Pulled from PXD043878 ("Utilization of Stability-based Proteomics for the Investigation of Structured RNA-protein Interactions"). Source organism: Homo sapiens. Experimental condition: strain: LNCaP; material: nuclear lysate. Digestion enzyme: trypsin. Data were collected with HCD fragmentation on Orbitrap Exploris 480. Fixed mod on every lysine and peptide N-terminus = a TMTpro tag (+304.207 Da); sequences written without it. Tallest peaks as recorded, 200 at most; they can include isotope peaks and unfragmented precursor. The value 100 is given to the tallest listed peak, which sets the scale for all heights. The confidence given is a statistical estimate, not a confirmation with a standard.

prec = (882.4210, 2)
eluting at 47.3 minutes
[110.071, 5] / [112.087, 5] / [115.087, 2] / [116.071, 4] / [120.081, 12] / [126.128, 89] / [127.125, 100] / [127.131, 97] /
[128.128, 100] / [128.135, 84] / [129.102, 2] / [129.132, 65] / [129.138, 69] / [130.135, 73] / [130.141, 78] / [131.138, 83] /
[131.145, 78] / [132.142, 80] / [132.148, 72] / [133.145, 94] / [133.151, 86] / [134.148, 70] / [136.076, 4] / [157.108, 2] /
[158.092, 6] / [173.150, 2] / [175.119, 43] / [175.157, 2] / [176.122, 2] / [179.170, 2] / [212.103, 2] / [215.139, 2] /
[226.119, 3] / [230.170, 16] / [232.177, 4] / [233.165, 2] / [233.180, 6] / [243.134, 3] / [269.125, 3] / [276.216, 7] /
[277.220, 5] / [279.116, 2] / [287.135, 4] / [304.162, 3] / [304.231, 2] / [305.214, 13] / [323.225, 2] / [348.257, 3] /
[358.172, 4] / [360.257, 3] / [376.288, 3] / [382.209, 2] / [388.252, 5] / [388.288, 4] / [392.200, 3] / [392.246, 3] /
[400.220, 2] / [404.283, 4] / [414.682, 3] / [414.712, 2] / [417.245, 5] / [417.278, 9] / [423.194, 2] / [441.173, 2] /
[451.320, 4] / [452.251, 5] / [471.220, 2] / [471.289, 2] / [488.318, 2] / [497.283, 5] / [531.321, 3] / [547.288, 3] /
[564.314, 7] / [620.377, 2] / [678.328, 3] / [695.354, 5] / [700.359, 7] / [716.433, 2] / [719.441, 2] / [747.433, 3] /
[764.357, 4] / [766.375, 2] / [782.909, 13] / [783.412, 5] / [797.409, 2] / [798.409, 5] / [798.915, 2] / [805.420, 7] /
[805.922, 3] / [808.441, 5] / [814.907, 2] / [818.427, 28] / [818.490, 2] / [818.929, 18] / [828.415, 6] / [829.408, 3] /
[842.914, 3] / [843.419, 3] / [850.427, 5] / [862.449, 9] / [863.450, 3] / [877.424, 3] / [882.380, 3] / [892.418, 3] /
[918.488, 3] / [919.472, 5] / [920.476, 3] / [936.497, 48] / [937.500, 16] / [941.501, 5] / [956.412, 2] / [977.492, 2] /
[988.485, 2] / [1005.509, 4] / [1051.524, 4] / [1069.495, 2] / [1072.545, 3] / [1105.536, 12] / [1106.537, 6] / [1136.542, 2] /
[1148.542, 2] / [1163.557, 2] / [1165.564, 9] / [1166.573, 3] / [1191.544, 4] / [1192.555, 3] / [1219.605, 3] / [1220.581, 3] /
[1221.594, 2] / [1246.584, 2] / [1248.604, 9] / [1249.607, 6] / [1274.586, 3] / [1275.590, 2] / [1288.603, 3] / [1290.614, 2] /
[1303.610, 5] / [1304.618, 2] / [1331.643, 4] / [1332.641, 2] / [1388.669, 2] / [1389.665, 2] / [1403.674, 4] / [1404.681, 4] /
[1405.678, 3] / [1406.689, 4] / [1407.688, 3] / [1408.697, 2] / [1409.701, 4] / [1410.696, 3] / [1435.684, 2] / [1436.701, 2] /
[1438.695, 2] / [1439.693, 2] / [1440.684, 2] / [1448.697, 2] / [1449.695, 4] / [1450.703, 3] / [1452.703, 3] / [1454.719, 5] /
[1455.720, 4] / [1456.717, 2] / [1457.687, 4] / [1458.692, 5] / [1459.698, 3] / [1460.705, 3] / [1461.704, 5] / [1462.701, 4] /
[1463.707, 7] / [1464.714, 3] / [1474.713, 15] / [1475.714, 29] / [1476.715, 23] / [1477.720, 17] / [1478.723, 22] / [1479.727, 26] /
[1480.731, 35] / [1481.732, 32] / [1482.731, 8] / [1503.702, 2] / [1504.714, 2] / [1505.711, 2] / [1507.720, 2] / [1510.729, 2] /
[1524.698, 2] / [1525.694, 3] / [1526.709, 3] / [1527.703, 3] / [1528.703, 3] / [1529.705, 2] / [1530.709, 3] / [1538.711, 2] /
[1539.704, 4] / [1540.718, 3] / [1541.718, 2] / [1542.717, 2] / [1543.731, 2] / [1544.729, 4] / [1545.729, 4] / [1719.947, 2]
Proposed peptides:
1. M(+15.99)M(+15.99)NDQLMFLER: confident, 99%
Mods: oxidation on M1 and oxidation on M2 | Chemical formula: C68[13C]7H123N17[15N]2O23S3 | Error: -5.8 ppm | Bond coverage: 10 of 10 | Neutral mass: 1762.827 Da | Stretches of unproven order: none
Peak assignments:
- immonium R-NH3, 112.087
- immonium F, 120.081
- reporter, 126.128
- reporter, 127.125
- reporter, 127.131
- reporter, 128.128
- reporter, 128.135
- reporter, 129.132
- reporter, 129.138
- reporter, 130.135
- reporter, 130.141
- reporter, 131.138
- reporter, 131.145
- reporter, 132.142
- reporter, 132.148
- reporter, 133.145
- reporter, 133.151
- reporter, 134.148
- y1-H2O+, 157.108
- y1-NH3+, 158.092
- y1+, 175.119
- y1+ isotope, 176.122
- y2-NH3+, 287.135
- y2+, 304.162
- tag ion, 305.214
- internal-LMF, 392.200
- y3-NH3+, 400.220
- y3+, 417.245
- b1+, 452.251
- internal-NDQL, 471.220
- y4-NH3+, 547.288
- y4+, 564.314
- y5-NH3+, 678.328
- y5+, 695.354
- b4-CH4SO+, 764.357
- y6+, 808.441
- parent-CH4SO++, 850.427
- b5-CH4SO+, 892.418
- y7-H2O+, 918.488
- y7-NH3+, 919.472
- y7-NH3+ isotope, 920.476
- y7+, 936.497
- y7+ isotope, 937.500
- b5+, 956.412
- y8+, 1051.524
- b6+, 1069.495
- b7-CH4SO+, 1136.542
- y9-NH3+, 1148.542
- y9+, 1165.564
- y9+ isotope, 1166.573
- y10-CH4SO+, 1248.604
- y10-CH4SO+ isotope, 1249.607